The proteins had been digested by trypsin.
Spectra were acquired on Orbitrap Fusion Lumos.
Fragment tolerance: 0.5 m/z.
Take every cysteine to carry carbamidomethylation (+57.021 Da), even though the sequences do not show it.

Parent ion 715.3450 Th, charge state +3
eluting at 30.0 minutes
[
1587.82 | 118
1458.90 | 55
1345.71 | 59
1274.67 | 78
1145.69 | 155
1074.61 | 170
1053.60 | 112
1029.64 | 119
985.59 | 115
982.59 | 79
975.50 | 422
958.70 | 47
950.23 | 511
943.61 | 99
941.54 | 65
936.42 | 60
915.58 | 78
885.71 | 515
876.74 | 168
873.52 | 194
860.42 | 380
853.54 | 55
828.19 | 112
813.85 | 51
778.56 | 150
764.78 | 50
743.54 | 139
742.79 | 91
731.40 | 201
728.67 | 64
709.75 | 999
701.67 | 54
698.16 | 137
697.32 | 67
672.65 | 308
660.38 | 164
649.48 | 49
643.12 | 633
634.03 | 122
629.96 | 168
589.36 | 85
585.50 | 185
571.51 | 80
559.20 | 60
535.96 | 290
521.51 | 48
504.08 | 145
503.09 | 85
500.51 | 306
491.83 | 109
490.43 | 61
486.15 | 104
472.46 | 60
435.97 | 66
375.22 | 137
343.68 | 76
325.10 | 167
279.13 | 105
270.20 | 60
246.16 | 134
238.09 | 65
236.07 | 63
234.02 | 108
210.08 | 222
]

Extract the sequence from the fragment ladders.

Precursor record: m/z 715.3450 | charge 3+ | neutral mass 2143.013 Da.

Stepping through the y ions from the C-terminus, beginning from water plus a proton (19.018):
y2 246.16: +227.14 = maybe A + R, or K/Q + V, or L/I + N; order not shown
y3 375.22: +129.06 = E
y4 490.43: +115.21 = D
y5 589.36: +98.93 = V
y6 660.38: +71.02 = A
y7 731.40: +71.02 = A
y8 860.42: +129.02 = E
y9 975.50: +115.08 = D
y10 1074.61: +99.11 = V
y11 1145.69: +71.08 = A
y12 1274.67: +128.98 = E
y13 1345.71: +71.04 = A
y14 1458.90: +113.19 = L/I
y15 1587.82: +128.92 = E
Remainder from the last y ion to MH+: 556.20 = an unread stretch

Together the steps give (556.20 Da)ELAEAVDEAAVDE(227.14 Da), with each open stretch written as its mass. L is written for L/I.

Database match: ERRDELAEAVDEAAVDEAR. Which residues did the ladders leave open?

ERRD accounts for the 556.20 gap (calc. 556.272).
AR accounts for the 227.14 gap (calc. 227.138).
Calculated mass 2143.014 Da; observed 2143.013 Da.

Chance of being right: 99%
Fragment matches: {"709.75": "prec-H2O+++", "643.12": "b_11++", "885.71": "b_16++", "950.23": "b_17++", "975.50": "y_9", "860.42": "y_8", "672.65": "y_18+++", "500.51": "b_8++", "535.96": "b_9++", "731.40": "y_7", "585.50": "b_10++", "1074.61": "y_10", "660.38": "y_6", "1145.69": "y_11", "778.56": "b_14++", "375.22": "y_3", "246.16": "y_2", "634.03": "b_11-H2O++ or b_17+++", "1587.82": "y_15", "985.59": "b_18++", "828.19": "b_15++", "279.13": "b_4++", "742.79": "b_13++", "589.36": "y_5", "982.59": "b_8-NH3", "1274.67": "y_12", "343.68": "b_5++", "435.97": "b_7++", "490.43": "y_4", "1345.71": "y_13", "1458.90": "y_14", "853.54": "b_7-NH3"}